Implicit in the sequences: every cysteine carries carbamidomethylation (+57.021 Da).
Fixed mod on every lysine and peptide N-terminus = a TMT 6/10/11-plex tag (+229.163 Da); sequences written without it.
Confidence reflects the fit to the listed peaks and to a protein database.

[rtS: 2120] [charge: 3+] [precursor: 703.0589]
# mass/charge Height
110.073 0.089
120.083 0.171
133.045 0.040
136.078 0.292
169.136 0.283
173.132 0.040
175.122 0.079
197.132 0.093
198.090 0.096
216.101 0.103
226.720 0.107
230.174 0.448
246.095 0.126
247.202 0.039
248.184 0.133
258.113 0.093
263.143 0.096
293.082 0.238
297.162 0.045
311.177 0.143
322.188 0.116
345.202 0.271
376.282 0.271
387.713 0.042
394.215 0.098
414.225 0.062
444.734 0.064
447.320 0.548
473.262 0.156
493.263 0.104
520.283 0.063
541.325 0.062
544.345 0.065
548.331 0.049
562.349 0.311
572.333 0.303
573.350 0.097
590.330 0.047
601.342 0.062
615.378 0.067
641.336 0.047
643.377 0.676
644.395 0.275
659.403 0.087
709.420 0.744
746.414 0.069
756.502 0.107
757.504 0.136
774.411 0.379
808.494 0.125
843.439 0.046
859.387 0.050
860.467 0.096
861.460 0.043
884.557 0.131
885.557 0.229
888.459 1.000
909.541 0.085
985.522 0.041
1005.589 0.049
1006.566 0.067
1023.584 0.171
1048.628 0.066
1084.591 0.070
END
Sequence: N(deam)QVAMNPVNTVFDAK
Match confidence: firm, 98%
Modified residues: deamidation on N1; Molecular formula: C87[13C]8H153N21[15N]2O28S; Theoretical neutral mass: 2106.1185 Da; Error: +17.2 ppm; Cleavages seen: 14 of 14
What each peak is: 120.083 is F immonium; 169.136 is int. PV-CO; 197.132 is int. PV; 198.090 is int. NT-H2O; 216.101 is int. NT; 230.174 is tag ion; 246.095 is int. MN; 311.177 is int. NPV; 345.202 is b1; 376.282 is y1; 447.320 is y2; 473.262 is b2; 544.345 is y3-H2O; 562.349 is y3; 572.333 is b3; 615.378 is a4; 643.377 is b4; 709.420 is y4; 746.414 is a5; 774.411 is b5; 808.494 is y5; 860.467 is a6; 861.460 is a6 M+1; 888.459 is b6; 909.541 is y6; 985.522 is b7; 1006.566 is y7-NH3; 1023.584 is y7; 1084.591 is b8

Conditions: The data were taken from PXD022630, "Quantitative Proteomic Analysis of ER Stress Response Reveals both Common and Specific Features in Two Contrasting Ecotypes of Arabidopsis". Taxon: Arabidopsis thaliana. Sample details: material: whole seedlings. The peptides result from digestion with trypsin. Data were collected with HCD fragmentation on Q Exactive.